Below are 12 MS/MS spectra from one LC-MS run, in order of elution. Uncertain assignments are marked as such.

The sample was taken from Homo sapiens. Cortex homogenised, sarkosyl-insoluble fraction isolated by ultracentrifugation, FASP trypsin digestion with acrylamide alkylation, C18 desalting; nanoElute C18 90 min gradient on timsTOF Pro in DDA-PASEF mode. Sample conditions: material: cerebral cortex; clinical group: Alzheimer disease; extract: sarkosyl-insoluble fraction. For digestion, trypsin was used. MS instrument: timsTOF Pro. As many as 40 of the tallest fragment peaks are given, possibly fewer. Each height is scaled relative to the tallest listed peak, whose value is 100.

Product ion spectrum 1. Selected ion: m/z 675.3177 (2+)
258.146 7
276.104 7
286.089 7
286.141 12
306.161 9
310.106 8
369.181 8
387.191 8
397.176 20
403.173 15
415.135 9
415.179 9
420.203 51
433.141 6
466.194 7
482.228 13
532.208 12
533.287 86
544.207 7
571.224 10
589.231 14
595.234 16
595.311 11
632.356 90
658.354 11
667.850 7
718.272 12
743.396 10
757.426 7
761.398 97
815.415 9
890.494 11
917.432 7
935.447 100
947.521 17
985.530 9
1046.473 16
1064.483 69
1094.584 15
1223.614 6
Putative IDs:
  EGVEC(pam)EVINMR: almost certain
Interpreted peaks: y2 306.16; y3 420.20; y4 533.29; y5 632.36; y6 761.40; y7 935.45; y8 1064.48; b3 286.14; b4 415.18; b5 589.23; b6 718.27; y3-NH3 403.17; y6-H2O 743.40; y7-H2O 917.43; y8-H2O 1046.47; b4-H2O 397.18; b5-H2O 571.22; a3 258.15; a4 387.19; internal-EC(pam)E 433.14; internal-VEC(pam)E 532.21

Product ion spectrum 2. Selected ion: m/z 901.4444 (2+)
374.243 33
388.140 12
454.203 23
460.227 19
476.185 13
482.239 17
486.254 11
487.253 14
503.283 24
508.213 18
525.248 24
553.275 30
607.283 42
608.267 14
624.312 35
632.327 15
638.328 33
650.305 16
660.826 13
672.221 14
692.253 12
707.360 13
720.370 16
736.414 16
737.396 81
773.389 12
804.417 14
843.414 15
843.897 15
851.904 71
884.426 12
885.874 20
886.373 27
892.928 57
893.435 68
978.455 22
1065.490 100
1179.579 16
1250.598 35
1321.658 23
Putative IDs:
  VPGNNAAISSMQEELNK: almost certain
Interpreted peaks: y3 374.24; y4 503.28; y5 632.33; y8 978.46; y9 1065.49; y12++ 660.83; y16++ 851.90; b5 482.24; b6 553.28; b7 624.31; b8 737.40; y4-NH3 486.25; b7-NH3 607.28; b8-NH3 720.37; p-NH3++ 892.93; internal-PGNNA 454.20; internal-SMQE 476.19; p-NH3++ isotope 893.44

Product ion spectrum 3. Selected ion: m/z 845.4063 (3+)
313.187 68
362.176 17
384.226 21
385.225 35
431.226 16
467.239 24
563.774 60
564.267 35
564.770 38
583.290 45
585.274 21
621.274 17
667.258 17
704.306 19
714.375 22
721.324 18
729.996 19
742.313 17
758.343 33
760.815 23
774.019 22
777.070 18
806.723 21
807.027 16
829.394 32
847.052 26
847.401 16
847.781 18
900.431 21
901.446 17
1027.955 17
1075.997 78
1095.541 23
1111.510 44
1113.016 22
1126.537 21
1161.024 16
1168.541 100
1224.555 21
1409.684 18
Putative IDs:
  VVNAPIFHVNSDDPEAVM(ox)YVC(pam)K: highly likely
Interpreted peaks: y4 583.29; y6 829.39; y7 900.43; y9 1126.54; y9++ 563.77; y10++ 621.27; y18++ 1076.00; y19++ 1111.51; y20++ 1168.54; b3 313.19; b4 384.23; b8-NH3++ 431.23

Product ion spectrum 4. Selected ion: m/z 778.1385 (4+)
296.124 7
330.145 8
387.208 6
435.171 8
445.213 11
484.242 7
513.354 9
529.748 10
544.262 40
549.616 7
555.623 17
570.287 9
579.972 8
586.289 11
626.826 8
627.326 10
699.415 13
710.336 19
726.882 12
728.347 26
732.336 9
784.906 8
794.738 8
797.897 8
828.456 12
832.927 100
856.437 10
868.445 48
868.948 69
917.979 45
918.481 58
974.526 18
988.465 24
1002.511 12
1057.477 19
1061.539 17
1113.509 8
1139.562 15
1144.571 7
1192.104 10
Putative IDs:
  VVETDPSPYC(pam)IVAPDTVIHC(pam)EGEPIKR: almost certain
Interpreted peaks: y4 513.35; y6 699.42; y7 828.46; y8 1002.51; y9 1139.56; y9++ 570.29; y10++ 626.83; y12++ 726.88; y14++ 832.93; y14+++ 555.62; y15++ 868.45; y16++ 917.98; y17++ 974.53; y18++ 1061.54; y20+++ 794.74; b5 544.26; b7 728.35; b9 988.47; b7-H2O 710.34; internal-C(pam)IV 387.21; internal-PYC(pam) 435.17; internal-PSPYC(pam)I 732.34; y10++ isotope 627.33; y15++ isotope 868.95; y16++ isotope 918.48

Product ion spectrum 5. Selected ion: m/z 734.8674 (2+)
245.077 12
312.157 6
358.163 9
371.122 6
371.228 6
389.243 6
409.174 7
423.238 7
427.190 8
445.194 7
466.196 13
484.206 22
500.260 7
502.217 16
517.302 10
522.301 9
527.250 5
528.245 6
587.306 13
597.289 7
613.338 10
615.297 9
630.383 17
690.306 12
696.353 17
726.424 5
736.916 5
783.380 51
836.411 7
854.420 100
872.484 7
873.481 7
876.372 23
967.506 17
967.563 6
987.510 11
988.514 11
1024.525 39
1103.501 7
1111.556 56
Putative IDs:
  EDISGIASC(pam)VFTR: almost certain
Interpreted peaks: y3 423.24; y4 522.30; y5 696.35; y6 783.38; y7 854.42; y8 967.51; y9 1024.53; y10 1111.56; b2 245.08; b3 358.16; b4 445.19; b5 502.22; b6 615.30; y7-H2O 836.41; b4-H2O 427.19; b5-H2O 484.21; b6-H2O 597.29; a6 587.31; internal-ISGI 371.23

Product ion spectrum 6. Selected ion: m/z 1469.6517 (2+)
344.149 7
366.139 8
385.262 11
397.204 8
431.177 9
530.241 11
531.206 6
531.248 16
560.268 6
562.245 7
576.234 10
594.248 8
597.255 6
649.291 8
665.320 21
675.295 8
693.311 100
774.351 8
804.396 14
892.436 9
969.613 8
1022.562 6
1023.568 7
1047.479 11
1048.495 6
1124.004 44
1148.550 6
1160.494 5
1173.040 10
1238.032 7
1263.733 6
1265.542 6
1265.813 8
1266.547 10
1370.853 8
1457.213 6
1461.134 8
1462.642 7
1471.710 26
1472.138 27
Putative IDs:
  YSDVEVPASVTGYSFASDGDSGTC(pam)SPLR: highly likely
Interpreted peaks: y3 385.26; y7 804.40; y12 1265.54; y23++ 1173.04; b5 594.25; b6 693.31; b10 1047.48; b11 1148.55; y11-H2O 1160.49; b5-H2O 576.23; b6-H2O 675.30; a6 665.32; p-NH3++ 1461.13; internal-SDVE 431.18; y12 isotope 1266.55

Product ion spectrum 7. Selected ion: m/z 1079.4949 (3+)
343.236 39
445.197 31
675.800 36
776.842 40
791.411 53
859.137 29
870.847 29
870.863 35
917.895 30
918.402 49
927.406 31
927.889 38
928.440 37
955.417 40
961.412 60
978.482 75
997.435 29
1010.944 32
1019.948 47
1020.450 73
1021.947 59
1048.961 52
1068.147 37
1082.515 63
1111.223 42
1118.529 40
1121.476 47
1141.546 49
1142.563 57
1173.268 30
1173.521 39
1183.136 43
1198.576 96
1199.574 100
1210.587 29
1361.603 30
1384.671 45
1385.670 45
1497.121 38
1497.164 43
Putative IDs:
  ESETC(pam)DHPPIVSEEDISVGYSTFQDGVPK: highly likely
Interpreted peaks: y3 343.24; y9 978.48; y10 1141.55; y11 1198.58; y13 1384.67; b18++ 1019.95; b21++ 1173.52; b24++ 1361.60; b27++ 1497.16; b16-H2O++ 917.90; b17-H2O++ 961.41; b18-H2O++ 1010.94; internal-VSEE 445.20; b16-H2O++ isotope 918.40; b18++ isotope 1020.45; y11 isotope 1199.57; y13 isotope 1385.67

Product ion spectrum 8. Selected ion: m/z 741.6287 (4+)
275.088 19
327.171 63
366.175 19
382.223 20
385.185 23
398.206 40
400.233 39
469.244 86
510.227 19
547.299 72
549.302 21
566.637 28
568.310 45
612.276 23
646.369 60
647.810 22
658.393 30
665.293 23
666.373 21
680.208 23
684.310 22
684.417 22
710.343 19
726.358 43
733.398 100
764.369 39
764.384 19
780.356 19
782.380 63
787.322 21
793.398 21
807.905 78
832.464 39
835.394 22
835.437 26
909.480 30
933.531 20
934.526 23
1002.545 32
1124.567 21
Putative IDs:
  (ac)-AAAAAAVGPGAGGAGSAVPGGAGPC(pam)ATVSVFPGAR: highly likely
Interpreted peaks: y4 400.23; y5 547.30; y6 646.37; y7 733.40; y8 832.46; y9 933.53; y17++ 807.91; b4 327.17; b5 398.21; b6 469.24; b7 568.31; y4-H2O 382.22; y9 isotope 934.53

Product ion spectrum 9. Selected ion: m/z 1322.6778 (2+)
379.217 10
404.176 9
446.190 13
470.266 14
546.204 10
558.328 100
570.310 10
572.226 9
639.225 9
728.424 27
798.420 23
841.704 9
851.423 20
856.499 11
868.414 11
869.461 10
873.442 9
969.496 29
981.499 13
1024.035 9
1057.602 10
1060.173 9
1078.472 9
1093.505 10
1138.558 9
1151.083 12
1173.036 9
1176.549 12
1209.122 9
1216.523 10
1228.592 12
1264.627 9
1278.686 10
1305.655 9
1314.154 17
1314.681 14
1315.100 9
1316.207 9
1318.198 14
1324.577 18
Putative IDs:
  DIAQQLQATC(pam)TSLGSSIQGLPTNVK: about even
Interpreted peaks: y5 558.33; y7 728.42; y8 856.50; b9 969.50; b8-NH3 851.42; p-NH3++ 1314.15

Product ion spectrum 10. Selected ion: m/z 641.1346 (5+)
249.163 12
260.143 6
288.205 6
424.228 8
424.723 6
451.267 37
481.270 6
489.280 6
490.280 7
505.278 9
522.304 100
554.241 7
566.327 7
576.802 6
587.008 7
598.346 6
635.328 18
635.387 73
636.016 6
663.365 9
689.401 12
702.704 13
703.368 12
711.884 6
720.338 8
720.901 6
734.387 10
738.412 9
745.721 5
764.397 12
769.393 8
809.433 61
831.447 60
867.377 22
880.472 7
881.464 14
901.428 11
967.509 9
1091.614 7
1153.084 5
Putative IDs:
  NSKPVHTTILNPHIHLMGDESAC(pam)IAYIR: highly likely
Interpreted peaks: y2 288.21; y3 451.27; y4 522.30; y5 635.39; y6 809.43; y7 880.47; y8 967.51; b6 663.37; b7 764.40; b10 1091.61; b19+++ 702.70; b20+++ 745.72; y4-NH3 505.28; b8-H2O++ 424.23; b8-NH3++ 424.72; b13-NH3++ 711.88; b21-NH3++ 1153.08; internal-PHIHL 598.35
Likely interfering peptide: LAMQEFM(ox)ILPVGAANFR, 3+, precursor 642.00. Ions: y6 635.33; b6 720.34; y8 831.45; b7 867.38

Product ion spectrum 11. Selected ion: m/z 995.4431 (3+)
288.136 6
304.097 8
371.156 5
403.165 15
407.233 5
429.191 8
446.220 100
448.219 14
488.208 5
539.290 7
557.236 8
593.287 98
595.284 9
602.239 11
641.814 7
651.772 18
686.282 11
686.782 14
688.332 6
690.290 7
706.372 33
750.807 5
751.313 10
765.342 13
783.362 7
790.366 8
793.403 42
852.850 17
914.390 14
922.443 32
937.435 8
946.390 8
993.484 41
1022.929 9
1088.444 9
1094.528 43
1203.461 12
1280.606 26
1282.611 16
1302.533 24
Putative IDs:
  EPVVNDEMC(pam)DVC(pam)EVWTAESLFPC(pam)R: almost certain
Interpreted peaks: y3 446.22; y4 593.29; y5 706.37; y6 793.40; y7 922.44; y8 993.48; y9 1094.53; y10 1280.61; b5 539.29; b7 783.36; b8 914.39; b9 1088.44; b10 1203.46; b11 1302.53; y3-NH3 429.19; b4-H2O 407.23; b7-H2O 765.34; internal-WT 288.14; internal-C(pam)E 304.10; internal-VC(pam)E 403.17

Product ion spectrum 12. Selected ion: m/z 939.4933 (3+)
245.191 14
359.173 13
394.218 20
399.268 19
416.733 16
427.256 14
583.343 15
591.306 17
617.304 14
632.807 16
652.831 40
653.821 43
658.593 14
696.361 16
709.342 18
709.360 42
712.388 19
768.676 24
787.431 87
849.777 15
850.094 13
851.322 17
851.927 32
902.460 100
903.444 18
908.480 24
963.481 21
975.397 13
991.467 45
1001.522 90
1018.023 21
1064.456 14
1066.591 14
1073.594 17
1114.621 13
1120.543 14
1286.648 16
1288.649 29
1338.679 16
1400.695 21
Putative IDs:
  FESQDTVALLEAILDGIVDPVDSTLR: highly likely
Interpreted peaks: y5 591.31; y7 787.43; y7++ 394.22; y8 902.46; y9 1001.52; y10 1114.62; y12 1286.65; b9 991.47; b13-NH3 1400.70; a9 963.48; internal-ALLE 427.26